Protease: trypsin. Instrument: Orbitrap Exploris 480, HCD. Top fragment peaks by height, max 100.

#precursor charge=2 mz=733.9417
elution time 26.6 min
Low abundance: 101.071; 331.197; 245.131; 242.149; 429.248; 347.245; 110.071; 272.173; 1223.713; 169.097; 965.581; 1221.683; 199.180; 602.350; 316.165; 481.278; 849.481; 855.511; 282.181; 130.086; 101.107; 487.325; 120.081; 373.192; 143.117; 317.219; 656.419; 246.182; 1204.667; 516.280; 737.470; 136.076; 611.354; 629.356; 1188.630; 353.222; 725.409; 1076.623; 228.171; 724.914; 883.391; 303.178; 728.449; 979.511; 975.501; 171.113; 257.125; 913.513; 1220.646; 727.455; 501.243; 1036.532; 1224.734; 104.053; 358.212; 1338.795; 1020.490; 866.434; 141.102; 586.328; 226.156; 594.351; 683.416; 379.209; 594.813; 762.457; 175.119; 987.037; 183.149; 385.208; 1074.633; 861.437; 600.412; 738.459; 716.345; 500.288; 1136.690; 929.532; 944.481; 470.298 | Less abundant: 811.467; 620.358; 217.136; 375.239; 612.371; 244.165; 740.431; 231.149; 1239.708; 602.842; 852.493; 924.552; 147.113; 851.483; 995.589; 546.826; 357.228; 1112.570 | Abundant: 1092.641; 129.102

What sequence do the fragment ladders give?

The precursor is at m/z 733.9417, its charge is 2+, and its neutral mass is 1465.869 Da.

y series, reading in from the C-terminus, initial value water plus a proton (19.018):
y1 147.113: +128.095 = K
y2 244.165: +97.052 = P
y3 331.197: +87.032 = S
y? 612.371: +281.174 = an unresolved gap
y? 683.416: +71.045 = A
y? 740.431: +57.015 = G
y? 811.467: +71.036 = A
y? 924.552: +113.085 = L/I
y? 995.589: +71.037 = A
y? 1092.641: +97.052 = P
y? 1239.708: +147.067 = F
y? 1338.795: +99.087 = V
The whole peptide (MH+) lies 128.08 above the last y ion, matching K

Beginning at a proton (1.007), read the b ions from the N-terminus:
b2 228.171: +227.164 = a gap that may be K + V (this step gives no order)
b3 375.239: +147.068 = F
b? 656.419: +281.180 = an unresolved gap
b? 727.455: +71.036 = A
b? 855.511: +128.056 = a gap that may be Q, or A + G (this step gives no order)
b? 1136.690: +281.179 = an unresolved gap
b? 1223.713: +87.023 = S
From the last b ion to the whole peptide (MH+, less water): 225.15 = a gap that may be K + P (this step gives no order)

That gives KVFPALAGA<gap 281.179>SPK; these steps do not settle the rest. L = Leu or Ile.

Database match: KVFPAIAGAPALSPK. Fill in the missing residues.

281.179: PAL, 281.174 by calculation
The whole peptide comes to 1465.866 Da, against 1465.869 measured.

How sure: 99%
Fragment ions:
m/z 101.107: a1
m/z 120.081: imm F
m/z 129.102: y1-H2O
m/z 130.086: y1-NH3
m/z 141.102: internal-PA-CO
m/z 147.113: y1
m/z 169.097: internal-PA
m/z 226.156: y2-H2O
m/z 228.171: b2
m/z 242.149: internal-IAG
m/z 244.165: y2
m/z 245.131: internal-FP
m/z 282.181: internal-PAI
m/z 316.165: internal-FPA
m/z 331.197: y3
m/z 347.245: a3
m/z 357.228: b3-H2O
m/z 358.212: b3-NH3
m/z 375.239: b3
m/z 429.248: internal-FPAI
m/z 481.278: internal-PAIAGA
m/z 546.826: y12 2+
m/z 611.354: y13-H2O 2+
m/z 612.371: y6
m/z 620.358: y13 2+
m/z 656.419: b6
m/z 683.416: y7
m/z 727.455: b7
m/z 740.431: y8
m/z 811.467: y9
m/z 855.511: b9
m/z 924.552: y10
m/z 995.589: y11
m/z 1074.633: y12-H2O
m/z 1092.641: y12
m/z 1136.690: b12
m/z 1223.713: b13
m/z 1239.708: y13
m/z 1338.795: y14